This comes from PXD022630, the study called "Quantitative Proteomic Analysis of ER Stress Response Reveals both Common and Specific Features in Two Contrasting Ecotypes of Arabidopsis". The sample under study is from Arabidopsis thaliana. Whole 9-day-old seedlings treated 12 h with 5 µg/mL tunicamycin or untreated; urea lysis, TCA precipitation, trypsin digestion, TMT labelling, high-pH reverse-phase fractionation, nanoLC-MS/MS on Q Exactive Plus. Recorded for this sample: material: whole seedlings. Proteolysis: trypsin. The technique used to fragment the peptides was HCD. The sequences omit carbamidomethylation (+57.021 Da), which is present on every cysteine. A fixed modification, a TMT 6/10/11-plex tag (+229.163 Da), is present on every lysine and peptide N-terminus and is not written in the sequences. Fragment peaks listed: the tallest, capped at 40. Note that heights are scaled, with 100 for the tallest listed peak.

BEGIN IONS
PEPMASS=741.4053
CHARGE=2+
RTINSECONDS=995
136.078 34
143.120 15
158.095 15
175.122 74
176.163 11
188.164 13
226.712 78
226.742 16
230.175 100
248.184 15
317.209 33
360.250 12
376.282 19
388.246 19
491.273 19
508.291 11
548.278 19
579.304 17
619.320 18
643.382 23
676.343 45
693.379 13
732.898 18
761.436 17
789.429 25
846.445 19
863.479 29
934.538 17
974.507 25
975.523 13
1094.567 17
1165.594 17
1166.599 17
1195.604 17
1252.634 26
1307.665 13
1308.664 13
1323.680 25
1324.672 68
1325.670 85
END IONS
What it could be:
1. SACAGLGQYGIR, probability 99%
Precursor error: +20.3 ppm
Share of listed intensity explained: 60%
Bond coverage: 9 of 11
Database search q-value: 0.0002
Observed mass: 1480.796 Da
Stretches of unproven order: Y9-I11
What each peak is: 136.08 -> immonium Y | 158.10 -> y1-NH3 | 175.12 -> y1 | 230.18 -> tag ion | 317.21 -> b1 | 360.25 -> a2 | 388.25 -> b2 | 491.27 -> y4-NH3 | 508.29 -> y4 | 548.28 -> b3 | 619.32 -> b4 | 676.34 -> b5 | 693.38 -> y6 | 732.90 -> prec-NH3++ | 761.44 -> a6 | 789.43 -> b6 | 846.45 -> b7 | 863.48 -> y8 | 934.54 -> y9 | 974.51 -> b8 | 975.52 -> b8 M+1 | 1094.57 -> y10 | 1165.59 -> y11 | 1166.60 -> y11 M+1 | 1307.67 -> b11 | 1308.66 -> b11 M+1